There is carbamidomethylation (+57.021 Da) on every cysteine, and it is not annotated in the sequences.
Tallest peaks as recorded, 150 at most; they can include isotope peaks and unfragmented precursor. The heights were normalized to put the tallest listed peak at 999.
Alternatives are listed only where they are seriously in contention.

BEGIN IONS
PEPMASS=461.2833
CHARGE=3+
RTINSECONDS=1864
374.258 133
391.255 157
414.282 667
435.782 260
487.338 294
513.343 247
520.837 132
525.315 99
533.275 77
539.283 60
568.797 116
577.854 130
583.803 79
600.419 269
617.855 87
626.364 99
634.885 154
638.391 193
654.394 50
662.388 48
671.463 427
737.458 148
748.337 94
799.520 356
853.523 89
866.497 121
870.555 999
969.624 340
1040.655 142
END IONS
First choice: INNAVAQALLAKR
Confidence in the match: 99%
Competing matches: none close
Modifications: none | Calculated mass: 1380.8201 Da | Precursor error: +5.7 ppm | Cleavages seen: 10 of 12 | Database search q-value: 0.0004 | Residues whose order the peaks leave open: A11-R13
Matched peaks: 374.258 is y3, 435.782 is y8++, 487.338 is y4, 520.837 is y10++, 577.854 is y11++, 600.419 is y5, 626.364 is y12-NH3++, 634.885 is y12++, 671.463 is y6, 799.520 is y7, 853.523 is y8-NH3, 870.555 is y8, 969.624 is y9, 1040.655 is y10

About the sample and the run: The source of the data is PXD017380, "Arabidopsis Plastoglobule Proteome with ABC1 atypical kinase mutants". The sample was prepared from Arabidopsis thaliana. Experimental condition: strain: Col-0; time: 2.5 weeks growth; medium: soil, 16 hour photoperiod. The digesting enzyme was trypsin. Which instrument? Q Exactive.